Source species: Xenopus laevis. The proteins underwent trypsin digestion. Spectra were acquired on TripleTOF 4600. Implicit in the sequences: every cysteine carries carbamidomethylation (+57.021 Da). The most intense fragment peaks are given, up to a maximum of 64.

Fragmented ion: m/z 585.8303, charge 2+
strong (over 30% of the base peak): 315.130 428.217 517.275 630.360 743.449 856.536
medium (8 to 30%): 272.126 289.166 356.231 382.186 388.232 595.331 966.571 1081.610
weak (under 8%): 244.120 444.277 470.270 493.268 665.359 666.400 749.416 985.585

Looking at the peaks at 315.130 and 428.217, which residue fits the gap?
With a residue mass of 113.084, leucine or isoleucine (L/I) matches the gap of 113.087.

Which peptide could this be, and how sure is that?
  ADQLILEVGGR 0.99

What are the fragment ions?
y(3) = 289.166 | b(3) = 315.130 | y(4) = 388.232 | b(4) = 428.217 | y(5) = 517.275 | y(6) = 630.360 | y(7) = 743.449 | y(8) = 856.536 | y(9)-H2O = 966.571 | y(10)-H2O = 1081.610